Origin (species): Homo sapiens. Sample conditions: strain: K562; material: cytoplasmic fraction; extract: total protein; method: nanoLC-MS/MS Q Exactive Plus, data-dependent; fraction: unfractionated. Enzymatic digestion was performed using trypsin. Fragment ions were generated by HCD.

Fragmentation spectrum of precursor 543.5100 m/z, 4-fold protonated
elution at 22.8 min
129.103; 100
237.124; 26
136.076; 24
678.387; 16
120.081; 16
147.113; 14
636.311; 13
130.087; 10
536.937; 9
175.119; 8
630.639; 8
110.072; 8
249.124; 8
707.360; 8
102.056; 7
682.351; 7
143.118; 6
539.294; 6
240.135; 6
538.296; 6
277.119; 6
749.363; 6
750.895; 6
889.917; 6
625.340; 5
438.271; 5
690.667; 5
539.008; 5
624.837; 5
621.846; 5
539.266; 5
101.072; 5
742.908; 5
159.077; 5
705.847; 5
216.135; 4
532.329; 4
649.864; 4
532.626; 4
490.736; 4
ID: TYKDEGNDYFKEKDYKK (90%)
Chemical formula: C98H143N23O33 | Mass error: -5.0 ppm | Protein match: Tetratricopeptide repeat protein 4 (TTC4, O95801) | Residues: 81-97 | Organism: Homo sapiens
Peak assignments: 147.11 -> y1, 438.27 -> y3, 624.84 -> y9++, 682.35 -> y10++, 889.92 -> y14++, 636.31 -> y15+++, 690.67 -> y16+++, 129.10 -> y1-H2O, 130.09 -> y1-NH3, 237.12 -> a2, 539.01 -> p-H2O++++, 102.06 -> immonium E, 120.08 -> immonium F, 136.08 -> immonium Y, 625.34 -> y9++ isotope